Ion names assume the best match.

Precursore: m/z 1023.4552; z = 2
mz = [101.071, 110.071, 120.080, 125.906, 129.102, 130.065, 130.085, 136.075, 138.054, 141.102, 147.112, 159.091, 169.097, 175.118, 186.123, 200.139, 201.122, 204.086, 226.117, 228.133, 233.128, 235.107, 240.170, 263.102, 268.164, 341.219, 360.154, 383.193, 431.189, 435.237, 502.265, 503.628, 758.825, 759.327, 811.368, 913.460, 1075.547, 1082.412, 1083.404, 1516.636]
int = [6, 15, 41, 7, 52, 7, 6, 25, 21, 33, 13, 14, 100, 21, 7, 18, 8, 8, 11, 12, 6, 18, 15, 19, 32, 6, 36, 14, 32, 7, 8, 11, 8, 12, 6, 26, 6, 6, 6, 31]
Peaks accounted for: 147.112 (y1), 435.237 (y4), 811.368 (y7), 1516.636 (y13), 758.825 (y13++), 263.102 (b2), 360.154 (b3), 431.189 (b4), 129.102 (y1-H2O), 130.085 (y1-NH3), 235.107 (a2), 268.164 (int PAV), 120.080 (imm(F)), 136.075 (imm(Y)), 159.091 (imm(W)), 759.327 (y13++ M+1)
Assignment: DFPAVPYSGWDFNDGKCK
Probability: 0.90
Modified residues: none; Elemental formula: C94H128N22O28S; Precursor error: -1.5 ppm; Bond coverage: 7 of 17; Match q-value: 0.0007; Order not fixed by the main ion series: D1-F2, P6-D11, F12-D14, G15-C17

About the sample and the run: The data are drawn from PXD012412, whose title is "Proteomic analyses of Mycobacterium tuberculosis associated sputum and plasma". Species in the dataset: Mycobacterium tuberculosis and Homo sapiens. Recorded for this sample: extract: FASP tryptic digest. The peptides come from proteins digested with trypsin. The peptide ions were fragmented by HCD; the mass spectrometer was Q Exactive.